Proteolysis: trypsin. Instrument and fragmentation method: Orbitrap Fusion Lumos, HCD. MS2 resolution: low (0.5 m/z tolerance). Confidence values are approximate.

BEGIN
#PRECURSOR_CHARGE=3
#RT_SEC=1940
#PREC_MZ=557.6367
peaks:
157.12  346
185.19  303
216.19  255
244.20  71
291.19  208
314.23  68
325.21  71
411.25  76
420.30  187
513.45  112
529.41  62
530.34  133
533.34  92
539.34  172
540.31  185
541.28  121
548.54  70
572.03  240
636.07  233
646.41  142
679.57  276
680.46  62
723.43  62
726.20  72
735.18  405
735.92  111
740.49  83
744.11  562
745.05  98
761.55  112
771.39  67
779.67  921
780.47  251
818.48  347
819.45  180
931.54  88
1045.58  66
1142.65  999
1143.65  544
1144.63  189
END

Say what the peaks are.
157.12 a2+
185.19 b2+
291.19 y3+
314.23 b3+
420.30 y4+
513.45 b10++
529.41 b5+
533.34 y5+
572.03 y11++
636.07 y12++
646.41 y6+
679.57 y13++
723.43 b7-NH3+
740.49 b7+
744.11 y14++
761.55 y7+
779.67 y15++
818.48 y8+
819.45 y8+ 13C
931.54 y9+
1045.58 y10+
1142.65 y11+
1143.65 y11+ 13C

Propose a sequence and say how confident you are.
LAESKPNIGDLIESGK
P(correct): 0.99

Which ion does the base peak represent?
Peak at m/z 1142.65, assigned y11+: the last 11 residues (PNIGDLIESGK), charge 1+.

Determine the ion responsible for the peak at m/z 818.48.
m/z: 818.48 | Ion: y8+ | Description: the last 8 residues (GDLIESGK), charge 1+

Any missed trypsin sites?
No missed sites.

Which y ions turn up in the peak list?
y3, y4, y5, y6, y7, y8, y9, y10, y11, y12, y13, y14 and y15.